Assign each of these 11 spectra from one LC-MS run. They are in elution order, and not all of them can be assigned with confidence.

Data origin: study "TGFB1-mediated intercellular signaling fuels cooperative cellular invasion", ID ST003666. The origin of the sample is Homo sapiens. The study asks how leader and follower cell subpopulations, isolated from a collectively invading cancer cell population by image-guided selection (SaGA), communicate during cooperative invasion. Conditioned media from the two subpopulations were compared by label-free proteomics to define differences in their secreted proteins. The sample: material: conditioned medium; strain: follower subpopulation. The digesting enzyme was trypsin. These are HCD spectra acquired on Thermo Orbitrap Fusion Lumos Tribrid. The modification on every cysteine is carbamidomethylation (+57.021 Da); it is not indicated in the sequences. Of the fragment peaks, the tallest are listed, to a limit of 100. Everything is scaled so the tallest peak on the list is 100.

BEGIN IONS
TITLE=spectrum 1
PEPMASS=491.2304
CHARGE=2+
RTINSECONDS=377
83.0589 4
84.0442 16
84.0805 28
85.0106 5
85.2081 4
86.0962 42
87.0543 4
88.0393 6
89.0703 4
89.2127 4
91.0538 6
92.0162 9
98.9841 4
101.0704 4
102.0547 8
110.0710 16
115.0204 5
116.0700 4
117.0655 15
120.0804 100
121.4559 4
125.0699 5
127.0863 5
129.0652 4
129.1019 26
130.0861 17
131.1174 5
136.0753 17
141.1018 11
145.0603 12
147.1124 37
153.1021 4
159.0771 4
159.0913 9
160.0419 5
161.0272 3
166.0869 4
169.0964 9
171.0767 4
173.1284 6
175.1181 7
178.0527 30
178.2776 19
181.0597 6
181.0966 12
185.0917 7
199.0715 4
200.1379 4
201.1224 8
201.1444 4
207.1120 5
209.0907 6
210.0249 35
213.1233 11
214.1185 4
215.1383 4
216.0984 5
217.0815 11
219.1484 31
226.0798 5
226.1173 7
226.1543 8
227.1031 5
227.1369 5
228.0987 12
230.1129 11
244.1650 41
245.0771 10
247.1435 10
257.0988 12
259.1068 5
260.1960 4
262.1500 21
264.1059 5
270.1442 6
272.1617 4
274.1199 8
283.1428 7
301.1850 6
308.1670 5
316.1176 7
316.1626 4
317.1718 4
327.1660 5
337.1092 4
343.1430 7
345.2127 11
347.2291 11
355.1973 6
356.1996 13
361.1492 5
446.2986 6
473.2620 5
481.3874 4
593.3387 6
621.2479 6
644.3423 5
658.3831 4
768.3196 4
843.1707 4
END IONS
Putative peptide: SGDEM(+15.99)VSLK
Confidence in the match: probable, 90%
Mods: oxidation on M5
Chemical formula: C39H68N10O17S
Calculated mass: 980.4485 Da
What each peak is: [(84.04, "immonium E-H2O"), (84.08, "immonium K-NH3"), (86.10, "immonium L/I"), (88.04, "immonium D"), (102.05, "immonium E"), (117.07, "a2"), (129.10, "y1-H2O"), (130.09, "y1-NH3"), (145.06, "b2"), (147.11, "y1"), (215.14, "y4-NH3 2+"), (260.20, "y2"), (347.23, "y3"), (446.30, "y4"), (593.34, "y5")]

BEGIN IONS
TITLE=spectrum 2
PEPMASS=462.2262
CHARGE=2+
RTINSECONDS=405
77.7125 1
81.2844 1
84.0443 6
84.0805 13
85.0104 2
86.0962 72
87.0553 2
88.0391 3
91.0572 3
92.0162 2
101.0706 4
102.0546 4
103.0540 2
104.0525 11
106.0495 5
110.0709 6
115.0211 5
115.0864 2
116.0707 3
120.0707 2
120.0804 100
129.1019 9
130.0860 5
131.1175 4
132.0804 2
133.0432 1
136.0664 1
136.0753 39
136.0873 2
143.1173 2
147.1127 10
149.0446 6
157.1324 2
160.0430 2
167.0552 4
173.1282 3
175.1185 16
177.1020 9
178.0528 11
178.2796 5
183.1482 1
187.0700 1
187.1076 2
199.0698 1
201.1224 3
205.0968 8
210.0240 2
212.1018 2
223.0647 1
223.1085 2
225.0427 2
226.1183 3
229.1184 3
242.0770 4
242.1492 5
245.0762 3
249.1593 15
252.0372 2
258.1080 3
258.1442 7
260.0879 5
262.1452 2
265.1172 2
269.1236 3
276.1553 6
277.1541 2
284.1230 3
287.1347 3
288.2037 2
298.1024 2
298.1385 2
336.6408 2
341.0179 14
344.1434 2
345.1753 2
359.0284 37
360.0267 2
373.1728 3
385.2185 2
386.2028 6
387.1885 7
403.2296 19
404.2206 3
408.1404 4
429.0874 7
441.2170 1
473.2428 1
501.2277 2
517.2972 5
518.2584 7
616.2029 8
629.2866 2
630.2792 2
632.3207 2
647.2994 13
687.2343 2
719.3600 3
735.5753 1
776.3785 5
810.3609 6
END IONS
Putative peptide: FGSDLQEK
Confidence in the match: probable, 95%
Mods: none
Chemical formula: C40H62N10O15
Calculated mass: 922.4396 Da
What each peak is: [(84.04, "immonium E-H2O"), (84.08, "immonium K-NH3"), (86.10, "immonium L/I"), (88.04, "immonium D"), (101.07, "immonium Q"), (102.05, "immonium E"), (120.08, "immonium F"), (129.10, "y1-H2O"), (130.09, "y1-NH3"), (147.11, "y1"), (177.10, "a2"), (205.10, "b2"), (242.08, "internal-GSD-H2O"), (258.14, "y2-H2O"), (260.09, "internal-GSD"), (276.16, "y2"), (373.17, "internal-GSDL"), (386.20, "y3-H2O"), (387.19, "y3-NH3"), (517.30, "y4"), (632.32, "y5"), (719.36, "y6"), (776.38, "y7")]

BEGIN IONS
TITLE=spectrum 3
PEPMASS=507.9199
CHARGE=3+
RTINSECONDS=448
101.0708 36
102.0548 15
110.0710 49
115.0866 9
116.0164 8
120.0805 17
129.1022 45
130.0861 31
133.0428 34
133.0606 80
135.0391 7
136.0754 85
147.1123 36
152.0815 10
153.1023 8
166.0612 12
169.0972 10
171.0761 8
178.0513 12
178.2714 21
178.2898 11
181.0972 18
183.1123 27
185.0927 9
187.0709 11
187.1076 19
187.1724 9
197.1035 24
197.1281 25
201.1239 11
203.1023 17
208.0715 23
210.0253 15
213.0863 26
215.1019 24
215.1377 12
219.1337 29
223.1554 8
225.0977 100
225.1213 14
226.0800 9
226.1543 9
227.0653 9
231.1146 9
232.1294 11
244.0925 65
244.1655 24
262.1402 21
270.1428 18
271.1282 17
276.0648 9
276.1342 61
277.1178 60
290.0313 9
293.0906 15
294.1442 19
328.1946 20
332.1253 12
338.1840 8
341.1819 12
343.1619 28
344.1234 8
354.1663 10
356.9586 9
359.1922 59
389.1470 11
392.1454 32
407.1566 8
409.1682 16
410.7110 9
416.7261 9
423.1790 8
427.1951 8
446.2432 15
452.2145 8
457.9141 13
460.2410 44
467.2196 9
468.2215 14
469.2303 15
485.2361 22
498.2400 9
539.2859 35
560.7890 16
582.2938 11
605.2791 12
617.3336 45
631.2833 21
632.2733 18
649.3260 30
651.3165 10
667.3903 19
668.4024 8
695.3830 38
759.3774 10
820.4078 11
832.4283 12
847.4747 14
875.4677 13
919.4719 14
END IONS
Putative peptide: SHLGRPDGVPM(+15.99)PDK
Confidence in the match: probable, 95%
Mods: oxidation on M11
Chemical formula: C64H104N20O21S
Calculated mass: 1520.7406 Da
What each peak is: [(110.07, "immonium H"), (129.10, "y1-H2O"), (130.09, "y1-NH3"), (147.11, "y1"), (197.10, "a2"), (225.10, "b2"), (262.14, "y2"), (338.18, "b3"), (341.18, "y3-H2O"), (343.16, "y6-NH3 2+"), (359.19, "y3"), (410.71, "b8 2+"), (460.24, "b9 2+"), (539.29, "y5-CH4SO"), (582.29, "b11 2+"), (617.33, "y12-CH4SO 2+"), (649.33, "y12 2+"), (759.38, "y7"), (820.41, "b8"), (919.47, "b9")]

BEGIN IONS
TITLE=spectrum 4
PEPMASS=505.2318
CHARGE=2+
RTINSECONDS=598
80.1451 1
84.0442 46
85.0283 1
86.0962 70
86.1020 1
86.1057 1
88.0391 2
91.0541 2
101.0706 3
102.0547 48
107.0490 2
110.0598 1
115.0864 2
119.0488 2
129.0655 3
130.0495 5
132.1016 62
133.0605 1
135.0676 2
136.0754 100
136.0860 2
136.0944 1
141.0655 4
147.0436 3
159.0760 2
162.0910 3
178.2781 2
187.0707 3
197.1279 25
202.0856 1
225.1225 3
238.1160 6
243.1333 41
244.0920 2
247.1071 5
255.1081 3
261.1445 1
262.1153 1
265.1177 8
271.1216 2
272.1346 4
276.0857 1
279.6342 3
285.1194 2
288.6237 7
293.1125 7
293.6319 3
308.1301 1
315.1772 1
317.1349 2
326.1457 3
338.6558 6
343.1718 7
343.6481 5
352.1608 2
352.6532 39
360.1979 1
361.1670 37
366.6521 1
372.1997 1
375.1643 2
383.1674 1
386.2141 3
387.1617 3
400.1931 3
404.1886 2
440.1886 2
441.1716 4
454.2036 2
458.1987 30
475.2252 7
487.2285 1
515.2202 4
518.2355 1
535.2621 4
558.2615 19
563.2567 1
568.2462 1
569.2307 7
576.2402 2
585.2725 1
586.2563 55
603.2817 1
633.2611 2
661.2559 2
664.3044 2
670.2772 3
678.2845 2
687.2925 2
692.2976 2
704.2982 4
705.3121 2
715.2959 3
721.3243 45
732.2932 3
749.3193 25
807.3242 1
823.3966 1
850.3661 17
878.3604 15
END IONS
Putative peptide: ADRDQYEL
Confidence in the match: confident, 98%
Mods: none
Chemical formula: C42H64N12O17
Calculated mass: 1008.4512 Da
What each peak is: [(84.04, "immonium E-H2O"), (86.10, "immonium L/I"), (88.04, "immonium D"), (101.07, "immonium Q"), (102.05, "immonium E"), (132.10, "y1"), (136.08, "immonium Y"), (159.08, "a2"), (187.07, "b2"), (243.13, "y2-H2O"), (244.09, "internal-DQ"), (261.14, "y2"), (265.12, "internal-YE-CO"), (272.13, "internal-DR"), (285.12, "b5-NH3 2+"), (293.11, "internal-YE"), (293.63, "b5 2+"), (315.18, "a3"), (326.15, "b3-NH3"), (343.17, "b3"), (366.65, "b6-NH3 2+"), (375.16, "b6 2+"), (387.16, "internal-DRD"), (400.19, "internal-RDQ"), (440.19, "b4-H2O"), (441.17, "b4-NH3"), (458.20, "b4"), (515.22, "internal-DRDQ"), (558.26, "a5"), (563.26, "internal-RDQY"), (568.25, "b5-H2O"), (569.23, "b5-NH3"), (586.26, "b5"), (721.32, "a6"), (732.29, "b6-NH3"), (749.32, "b6"), (823.40, "y6"), (850.37, "a7"), (878.36, "b7")]

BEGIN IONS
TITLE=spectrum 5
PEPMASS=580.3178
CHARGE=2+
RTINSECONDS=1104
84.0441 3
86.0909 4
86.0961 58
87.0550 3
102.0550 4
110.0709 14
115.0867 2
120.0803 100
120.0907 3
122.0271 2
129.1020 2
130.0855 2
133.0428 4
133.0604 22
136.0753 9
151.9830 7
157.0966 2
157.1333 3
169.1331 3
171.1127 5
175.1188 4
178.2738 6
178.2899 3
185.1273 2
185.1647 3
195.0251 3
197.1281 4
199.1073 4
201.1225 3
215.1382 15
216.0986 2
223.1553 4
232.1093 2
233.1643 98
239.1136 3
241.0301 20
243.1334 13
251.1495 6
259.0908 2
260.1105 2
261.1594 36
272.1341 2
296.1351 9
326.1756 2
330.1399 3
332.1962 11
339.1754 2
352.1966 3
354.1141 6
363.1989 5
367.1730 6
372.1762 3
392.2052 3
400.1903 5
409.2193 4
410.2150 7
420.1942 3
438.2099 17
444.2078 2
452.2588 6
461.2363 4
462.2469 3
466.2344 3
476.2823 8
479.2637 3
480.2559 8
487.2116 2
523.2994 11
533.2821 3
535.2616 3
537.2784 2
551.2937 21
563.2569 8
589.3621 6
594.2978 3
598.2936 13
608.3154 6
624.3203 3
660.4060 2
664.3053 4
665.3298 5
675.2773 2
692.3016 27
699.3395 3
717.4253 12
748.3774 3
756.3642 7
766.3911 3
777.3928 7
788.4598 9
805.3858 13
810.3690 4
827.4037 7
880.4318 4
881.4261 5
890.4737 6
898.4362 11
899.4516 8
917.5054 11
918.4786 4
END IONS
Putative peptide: IEEAGAIISTR
Confidence in the match: probable, 95%
Mods: none
Chemical formula: C49H86N14O18
Calculated mass: 1158.6245 Da
What each peak is: [(84.04, "immonium E-H2O"), (86.10, "immonium L/I"), (102.06, "immonium E"), (175.12, "y1"), (215.14, "a2"), (243.13, "b2"), (363.20, "y3"), (372.18, "b3"), (476.28, "y4"), (589.36, "y5"), (660.41, "y6"), (717.43, "y7"), (788.46, "y8"), (917.51, "y9")]

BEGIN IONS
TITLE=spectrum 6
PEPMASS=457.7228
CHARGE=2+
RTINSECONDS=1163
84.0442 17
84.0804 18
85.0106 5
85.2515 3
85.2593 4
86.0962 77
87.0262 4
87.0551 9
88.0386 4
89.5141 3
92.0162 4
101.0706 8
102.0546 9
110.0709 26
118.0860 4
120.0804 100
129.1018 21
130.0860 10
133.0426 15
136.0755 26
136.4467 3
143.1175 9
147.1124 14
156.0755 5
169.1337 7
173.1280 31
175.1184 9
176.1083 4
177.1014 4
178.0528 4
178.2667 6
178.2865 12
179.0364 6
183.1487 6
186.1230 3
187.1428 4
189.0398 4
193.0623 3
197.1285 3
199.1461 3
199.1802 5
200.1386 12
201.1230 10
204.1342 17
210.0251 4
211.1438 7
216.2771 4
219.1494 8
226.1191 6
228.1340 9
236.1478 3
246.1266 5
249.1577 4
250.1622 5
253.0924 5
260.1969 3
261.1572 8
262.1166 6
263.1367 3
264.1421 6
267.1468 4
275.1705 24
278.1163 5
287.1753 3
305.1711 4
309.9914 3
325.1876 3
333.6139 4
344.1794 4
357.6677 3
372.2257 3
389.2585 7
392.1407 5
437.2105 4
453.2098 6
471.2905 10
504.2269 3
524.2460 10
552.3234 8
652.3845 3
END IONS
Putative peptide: SLHDALCV
Confidence in the match: unlikely, 20%
Runners-up: SIHDALCV (unlikely, 20%)
What each peak is for the first candidate: [(86.10, "immonium L/I"), (88.04, "immonium D"), (110.07, "immonium H"), (118.09, "y1"), (133.04, "immonium C(cam)"), (173.13, "a2"), (201.12, "b2"), (278.12, "y2"), (357.67, "y6 2+"), (437.21, "internal-LHDA"), (453.21, "b4"), (524.25, "b5")]

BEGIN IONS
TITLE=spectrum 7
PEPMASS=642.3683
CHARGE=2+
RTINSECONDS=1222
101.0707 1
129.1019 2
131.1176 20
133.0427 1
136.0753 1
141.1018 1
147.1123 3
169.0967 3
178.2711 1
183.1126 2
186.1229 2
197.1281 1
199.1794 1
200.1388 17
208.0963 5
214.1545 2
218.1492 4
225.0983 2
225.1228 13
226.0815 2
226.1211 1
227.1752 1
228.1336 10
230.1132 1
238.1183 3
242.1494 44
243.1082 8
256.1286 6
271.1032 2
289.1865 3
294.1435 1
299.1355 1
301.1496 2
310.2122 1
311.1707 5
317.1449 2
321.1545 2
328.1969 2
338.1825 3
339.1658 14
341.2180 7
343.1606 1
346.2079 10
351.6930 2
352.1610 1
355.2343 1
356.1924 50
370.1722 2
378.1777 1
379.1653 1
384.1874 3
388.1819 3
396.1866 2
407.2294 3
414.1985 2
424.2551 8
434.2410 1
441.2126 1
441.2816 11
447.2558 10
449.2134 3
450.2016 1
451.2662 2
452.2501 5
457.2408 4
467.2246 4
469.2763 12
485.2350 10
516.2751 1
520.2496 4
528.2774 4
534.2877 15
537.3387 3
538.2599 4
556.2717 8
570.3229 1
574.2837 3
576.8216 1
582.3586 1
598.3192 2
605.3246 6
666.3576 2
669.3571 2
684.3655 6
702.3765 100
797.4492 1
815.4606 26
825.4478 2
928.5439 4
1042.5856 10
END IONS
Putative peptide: LQNIIPASTGAAK
Confidence in the match: confident, 99%
Mods: none
Chemical formula: C56H98N16O18
Calculated mass: 1282.7245 Da
What each peak is: [(101.07, "immonium Q"), (129.10, "y1-H2O"), (141.10, "internal-PA-CO"), (147.11, "y1"), (169.10, "internal-PA"), (199.18, "internal-II-CO"), (200.14, "y2-H2O"), (214.15, "a2"), (218.15, "y2"), (225.12, "b2-NH3"), (227.18, "internal-II"), (228.13, "internal-NI"), (230.11, "internal-TGA"), (238.12, "internal-PAS-H2O"), (242.15, "b2"), (243.11, "internal-QN"), (256.13, "internal-PAS"), (289.19, "y3"), (301.15, "internal-TGAA"), (317.14, "internal-ASTG"), (328.20, "a3"), (338.18, "b3-H2O"), (339.17, "b3-NH3"), (341.22, "internal-NII"), (346.21, "y4"), (351.69, "y8 2+"), (356.19, "b3"), (414.20, "internal-PASTG"), (441.28, "a4"), (447.26, "y5"), (451.27, "b4-H2O"), (452.25, "b4-NH3"), (469.28, "b4"), (485.24, "internal-PASTGA"), (516.28, "y6-H2O"), (534.29, "y6"), (576.82, "y12-H2O 2+"), (582.36, "b5"), (605.32, "y7"), (684.37, "y8-H2O"), (702.38, "y8"), (797.45, "y9-H2O"), (815.46, "y9"), (928.54, "y10"), (1042.59, "y11")]

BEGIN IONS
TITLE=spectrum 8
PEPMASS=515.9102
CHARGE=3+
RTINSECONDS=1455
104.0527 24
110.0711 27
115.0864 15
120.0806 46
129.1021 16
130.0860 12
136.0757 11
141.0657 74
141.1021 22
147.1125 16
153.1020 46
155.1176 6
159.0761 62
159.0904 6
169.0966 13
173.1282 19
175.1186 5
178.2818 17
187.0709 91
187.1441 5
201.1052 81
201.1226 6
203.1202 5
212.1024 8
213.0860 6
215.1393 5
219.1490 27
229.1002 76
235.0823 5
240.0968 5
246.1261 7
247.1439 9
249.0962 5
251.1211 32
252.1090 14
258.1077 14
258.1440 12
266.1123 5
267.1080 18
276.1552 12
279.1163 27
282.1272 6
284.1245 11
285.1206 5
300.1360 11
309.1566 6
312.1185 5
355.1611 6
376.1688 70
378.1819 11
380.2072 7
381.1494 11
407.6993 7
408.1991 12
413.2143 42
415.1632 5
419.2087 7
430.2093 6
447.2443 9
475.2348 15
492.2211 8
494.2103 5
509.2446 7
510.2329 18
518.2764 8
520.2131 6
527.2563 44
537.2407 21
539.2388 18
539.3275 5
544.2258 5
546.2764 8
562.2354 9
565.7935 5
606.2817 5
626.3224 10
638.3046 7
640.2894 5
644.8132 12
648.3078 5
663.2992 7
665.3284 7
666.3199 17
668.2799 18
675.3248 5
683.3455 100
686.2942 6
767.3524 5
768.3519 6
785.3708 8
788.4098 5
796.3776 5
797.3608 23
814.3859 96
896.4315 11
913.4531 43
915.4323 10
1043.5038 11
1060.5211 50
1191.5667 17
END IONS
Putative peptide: ADAPMFVMGVNHEK
Confidence in the match: confident, 99%
Mods: none
Chemical formula: C67H104N18O20S2
Calculated mass: 1544.7116 Da
What each peak is: [(104.05, "immonium M"), (110.07, "immonium H"), (120.08, "immonium F"), (129.10, "y1-H2O"), (130.09, "y1-NH3"), (141.10, "internal-AP-CO"), (147.11, "y1"), (159.08, "a2"), (169.10, "internal-AP"), (187.07, "b2"), (201.11, "internal-PM-CO"), (219.15, "internal-FV-CO"), (229.10, "internal-PM"), (240.10, "b3-H2O"), (247.14, "internal-FV"), (249.10, "internal-HE-H2O"), (251.12, "internal-MF-CO"), (252.11, "internal-NH"), (258.11, "b3"), (258.14, "y2-H2O"), (267.11, "internal-HE"), (276.16, "y2"), (279.12, "internal-MF"), (284.12, "internal-DAP"), (300.14, "internal-APM"), (355.16, "b4"), (376.17, "internal-PMF"), (378.18, "internal-MFV"), (381.15, "internal-NHE"), (407.70, "y7 2+"), (408.20, "internal-GVNH"), (413.21, "y3"), (415.16, "internal-DAPM"), (430.21, "y11 3+"), (475.23, "internal-PMFV"), (509.24, "y4-H2O"), (510.23, "precursor-NH3 3+"), (527.26, "y4"), (626.32, "y5"), (644.81, "y11 2+"), (663.30, "internal-PMFVMG"), (665.33, "y6-H2O"), (666.32, "y6-NH3"), (683.35, "y6"), (796.38, "y7-H2O"), (797.36, "y7-NH3"), (814.39, "y7"), (896.43, "y8-NH3"), (913.45, "y8"), (1043.50, "y9-NH3"), (1060.52, "y9"), (1191.57, "y10")]

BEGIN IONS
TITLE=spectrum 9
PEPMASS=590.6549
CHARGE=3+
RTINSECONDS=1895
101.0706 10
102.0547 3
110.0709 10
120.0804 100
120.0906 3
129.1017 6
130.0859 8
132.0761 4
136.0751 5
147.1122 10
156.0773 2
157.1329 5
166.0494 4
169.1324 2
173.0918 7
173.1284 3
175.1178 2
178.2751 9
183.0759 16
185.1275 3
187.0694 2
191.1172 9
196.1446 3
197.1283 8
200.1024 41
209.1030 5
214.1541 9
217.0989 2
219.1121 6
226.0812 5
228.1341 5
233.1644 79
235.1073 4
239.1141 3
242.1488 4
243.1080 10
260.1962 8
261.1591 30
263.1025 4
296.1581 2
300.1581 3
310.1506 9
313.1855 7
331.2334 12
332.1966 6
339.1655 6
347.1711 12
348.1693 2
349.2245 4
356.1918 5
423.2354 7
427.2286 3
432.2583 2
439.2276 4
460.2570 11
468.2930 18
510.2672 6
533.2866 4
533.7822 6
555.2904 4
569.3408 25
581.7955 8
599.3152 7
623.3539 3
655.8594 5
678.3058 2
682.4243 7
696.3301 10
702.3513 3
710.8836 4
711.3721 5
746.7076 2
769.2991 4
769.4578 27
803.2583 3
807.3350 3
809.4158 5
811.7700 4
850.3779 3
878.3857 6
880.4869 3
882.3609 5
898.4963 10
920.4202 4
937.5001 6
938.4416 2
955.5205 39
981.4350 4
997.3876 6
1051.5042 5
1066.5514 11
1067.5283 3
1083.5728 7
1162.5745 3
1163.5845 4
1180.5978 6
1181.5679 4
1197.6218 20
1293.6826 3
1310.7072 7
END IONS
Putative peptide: LFAQINQGESITHALK
Confidence in the match: confident, 99%
Mods: none
Chemical formula: C79H128N22O24
Calculated mass: 1768.9472 Da
What each peak is: [(101.07, "immonium Q"), (102.05, "immonium E"), (110.07, "immonium H"), (120.08, "immonium F"), (129.10, "y1-H2O"), (130.09, "y1-NH3"), (147.11, "y1"), (157.13, "internal-AL-CO"), (185.13, "internal-AL"), (187.07, "internal-GE"), (191.12, "internal-FA-CO"), (200.10, "internal-AQ"), (209.10, "internal-HA"), (214.15, "internal-QI-CO"), (219.11, "internal-FA"), (228.13, "internal-IN"), (233.16, "a2"), (239.11, "internal-TH"), (242.15, "internal-QI"), (243.11, "internal-NQ"), (260.20, "y2"), (261.16, "b2"), (310.15, "internal-THA"), (313.19, "internal-AQI"), (331.23, "y3"), (332.20, "b3"), (347.17, "internal-FAQ"), (356.19, "internal-QIN"), (423.24, "internal-ITHA"), (427.23, "internal-AQIN"), (432.26, "a4"), (439.23, "internal-SITH"), (460.26, "b4"), (468.29, "y4"), (533.29, "y10-H2O 2+"), (533.78, "y10-NH3 2+"), (569.34, "y5"), (599.32, "y11 2+"), (655.86, "y12 2+"), (682.42, "y6"), (710.88, "y13-H2O 2+"), (769.46, "y7"), (880.49, "y8-H2O"), (898.50, "y8"), (955.52, "y9"), (1066.55, "y10-NH3"), (1083.57, "y10"), (1180.60, "y11-NH3"), (1197.62, "y11"), (1293.68, "y12-NH3"), (1310.71, "y12")]

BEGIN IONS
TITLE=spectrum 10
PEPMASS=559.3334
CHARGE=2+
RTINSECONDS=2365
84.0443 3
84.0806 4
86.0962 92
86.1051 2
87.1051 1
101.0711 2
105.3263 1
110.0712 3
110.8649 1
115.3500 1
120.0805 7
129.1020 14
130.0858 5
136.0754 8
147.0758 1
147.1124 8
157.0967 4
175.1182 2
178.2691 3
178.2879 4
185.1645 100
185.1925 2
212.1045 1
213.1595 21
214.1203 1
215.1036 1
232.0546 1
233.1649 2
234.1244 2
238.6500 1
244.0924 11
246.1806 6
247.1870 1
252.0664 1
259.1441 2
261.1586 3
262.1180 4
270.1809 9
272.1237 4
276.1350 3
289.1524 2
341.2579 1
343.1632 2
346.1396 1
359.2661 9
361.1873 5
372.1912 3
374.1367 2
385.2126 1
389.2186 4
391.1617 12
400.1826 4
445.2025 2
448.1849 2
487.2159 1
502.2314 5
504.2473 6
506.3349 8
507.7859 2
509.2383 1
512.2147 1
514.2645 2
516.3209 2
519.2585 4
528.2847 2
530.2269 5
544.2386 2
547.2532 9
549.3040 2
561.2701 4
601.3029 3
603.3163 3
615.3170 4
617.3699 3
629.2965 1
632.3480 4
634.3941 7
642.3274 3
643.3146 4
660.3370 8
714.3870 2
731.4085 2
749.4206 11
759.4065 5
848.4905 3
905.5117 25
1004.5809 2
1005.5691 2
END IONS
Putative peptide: LVGVDQFLVK
Confidence in the match: confident, 99%
Mods: none
Chemical formula: C53H88N12O14
Calculated mass: 1116.6543 Da
What each peak is: [(84.04, "immonium Q-NH3"), (84.08, "immonium K-NH3"), (86.10, "immonium L/I"), (101.07, "immonium Q"), (120.08, "immonium F"), (129.10, "y1-H2O"), (130.09, "y1-NH3"), (147.11, "y1"), (157.10, "internal-VG"), (185.16, "a2"), (213.16, "b2"), (215.10, "internal-VD"), (233.16, "internal-FL-CO"), (244.09, "internal-DQ"), (246.18, "y2"), (261.16, "internal-FL"), (270.18, "b3"), (272.12, "internal-GVD"), (276.14, "internal-QF"), (341.26, "y3-H2O"), (343.16, "internal-VDQ"), (359.27, "y3"), (389.22, "internal-QFL"), (391.16, "internal-DQF"), (400.18, "internal-GVDQ"), (504.25, "internal-DQFL"), (506.33, "y4"), (617.37, "y5-NH3"), (634.39, "y5"), (731.41, "y6-H2O"), (749.42, "y6"), (759.41, "b7"), (848.49, "y7"), (905.51, "y8"), (1004.58, "y9")]

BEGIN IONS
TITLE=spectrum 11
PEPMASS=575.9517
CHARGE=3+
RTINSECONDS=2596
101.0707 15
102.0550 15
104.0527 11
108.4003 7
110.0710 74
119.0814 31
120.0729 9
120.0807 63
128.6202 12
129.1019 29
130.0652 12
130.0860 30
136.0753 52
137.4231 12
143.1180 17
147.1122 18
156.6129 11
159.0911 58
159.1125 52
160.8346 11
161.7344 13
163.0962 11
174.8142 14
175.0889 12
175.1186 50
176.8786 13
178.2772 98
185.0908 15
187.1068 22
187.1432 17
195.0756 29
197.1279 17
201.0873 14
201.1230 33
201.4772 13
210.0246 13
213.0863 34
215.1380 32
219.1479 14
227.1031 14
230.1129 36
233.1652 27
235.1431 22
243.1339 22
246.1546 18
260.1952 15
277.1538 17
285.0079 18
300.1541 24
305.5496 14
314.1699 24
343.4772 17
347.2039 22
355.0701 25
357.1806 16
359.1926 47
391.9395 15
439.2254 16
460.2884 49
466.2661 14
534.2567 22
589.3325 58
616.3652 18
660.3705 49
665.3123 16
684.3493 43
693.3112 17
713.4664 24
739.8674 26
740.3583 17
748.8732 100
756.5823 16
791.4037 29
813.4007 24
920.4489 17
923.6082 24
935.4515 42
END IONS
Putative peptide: TQEQLALEMAELTAR and a sodium ion in place of a proton (+21.982 Da), position not fixed by the fragments
Confidence in the match: probable, 90%
What each peak is: [(101.07, "immonium Q"), (102.06, "immonium E"), (104.05, "immonium M"), (175.12, "y1"), (213.09, "b2-NH3"), (230.11, "b2"), (246.15, "y2"), (314.17, "internal-ALE"), (347.20, "y3"), (460.29, "y4"), (589.33, "y5"), (660.37, "y6"), (693.31, "b6"), (739.87, "y13-H2O 2+"), (740.36, "y13-NH3 2+"), (748.87, "y13 2+"), (791.40, "y7"), (920.45, "y8"), (935.45, "b8")]